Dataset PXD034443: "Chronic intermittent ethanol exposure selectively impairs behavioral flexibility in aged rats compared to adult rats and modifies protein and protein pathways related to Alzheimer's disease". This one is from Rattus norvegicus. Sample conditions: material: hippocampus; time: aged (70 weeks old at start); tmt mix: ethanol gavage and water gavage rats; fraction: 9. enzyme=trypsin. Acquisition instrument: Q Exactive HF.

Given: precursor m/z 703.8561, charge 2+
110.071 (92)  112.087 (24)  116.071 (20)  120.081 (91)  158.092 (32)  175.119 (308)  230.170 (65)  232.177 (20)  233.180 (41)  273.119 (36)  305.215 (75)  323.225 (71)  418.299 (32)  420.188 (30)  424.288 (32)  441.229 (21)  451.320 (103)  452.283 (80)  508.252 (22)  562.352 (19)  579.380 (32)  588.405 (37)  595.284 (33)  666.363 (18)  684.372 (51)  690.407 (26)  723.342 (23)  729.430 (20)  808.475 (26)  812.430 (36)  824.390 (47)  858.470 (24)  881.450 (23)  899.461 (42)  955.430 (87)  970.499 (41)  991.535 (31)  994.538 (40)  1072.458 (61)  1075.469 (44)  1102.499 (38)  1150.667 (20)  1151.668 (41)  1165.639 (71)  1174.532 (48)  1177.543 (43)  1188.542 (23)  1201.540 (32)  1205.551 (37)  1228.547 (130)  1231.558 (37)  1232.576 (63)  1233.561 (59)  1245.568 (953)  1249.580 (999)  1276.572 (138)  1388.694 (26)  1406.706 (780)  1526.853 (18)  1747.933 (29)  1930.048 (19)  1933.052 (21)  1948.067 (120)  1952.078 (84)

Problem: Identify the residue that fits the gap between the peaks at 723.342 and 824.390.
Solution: Spacing 101.048 -> threonine (T), residue mass 101.048.

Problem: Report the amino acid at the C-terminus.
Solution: R, that is, arginine.

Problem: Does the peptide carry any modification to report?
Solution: Yes, the peptide carries a TMTpro tag on the N-terminus.

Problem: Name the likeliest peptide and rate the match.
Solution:
#1 (tmtpro)-FMTQSAFDR 0.99

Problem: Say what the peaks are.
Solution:
- imm. R-17, 112.09
- imm. F, 120.08
- y1-17, 158.09
- y1, 175.12
- y2-17, 273.12
- tag ion, 305.22
- y3-17, 420.19
- a1, 424.29
- b1, 452.28
- y4, 508.25
- y5, 595.28
- b3-18, 666.36
- b3, 684.37
- y6, 723.34
- b4, 812.43
- y7, 824.39
- b5-18, 881.45
- b5, 899.46
- y8, 955.43
- b6, 970.50
- parent, 1406.71

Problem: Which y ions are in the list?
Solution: y1, y4, y5, y6, y7 and y8.